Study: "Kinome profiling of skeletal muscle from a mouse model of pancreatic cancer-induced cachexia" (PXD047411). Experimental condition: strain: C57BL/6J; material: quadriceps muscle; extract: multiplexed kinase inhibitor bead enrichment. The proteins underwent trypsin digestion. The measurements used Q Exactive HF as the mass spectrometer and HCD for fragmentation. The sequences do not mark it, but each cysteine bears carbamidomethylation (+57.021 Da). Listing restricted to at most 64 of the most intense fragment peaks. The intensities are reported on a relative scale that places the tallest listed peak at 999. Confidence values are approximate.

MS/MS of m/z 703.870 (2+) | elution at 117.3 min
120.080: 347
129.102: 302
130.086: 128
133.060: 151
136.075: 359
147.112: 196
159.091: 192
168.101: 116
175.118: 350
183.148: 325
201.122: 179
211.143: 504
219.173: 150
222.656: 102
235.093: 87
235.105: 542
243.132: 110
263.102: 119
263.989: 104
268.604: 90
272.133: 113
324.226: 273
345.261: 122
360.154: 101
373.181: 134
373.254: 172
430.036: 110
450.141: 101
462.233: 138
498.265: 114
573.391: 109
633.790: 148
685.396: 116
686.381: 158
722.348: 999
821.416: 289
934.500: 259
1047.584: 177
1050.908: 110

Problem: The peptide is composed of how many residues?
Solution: Length: 11 residues.

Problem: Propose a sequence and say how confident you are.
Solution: {"DFPLLVPYWEK": "99%"}

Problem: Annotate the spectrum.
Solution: {"y(5)": 722.348, "a(2)": 235.105, "internal PL": 211.143, "immonium Y": 136.075, "immonium F": 120.080, "internal PL-CO": 183.148, "y(1)-H2O": 129.102, "y(6)": 821.416, "internal PLL": 324.226, "y(7)": 934.500, "y(1)": 147.112, "immonium W": 159.091, "y(8)": 1047.584, "y(3)": 462.233, "y(1)-NH3": 130.086, "b(2)": 263.102, "b(6)": 685.396, "b(3)": 360.154}

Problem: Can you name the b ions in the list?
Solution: b2, b3 and b6.

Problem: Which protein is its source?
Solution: Calsequestrin-1 (Casq1, O09165), residues 325 to 335.

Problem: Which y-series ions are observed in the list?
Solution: y1, y3, y5, y6, y7 and y8.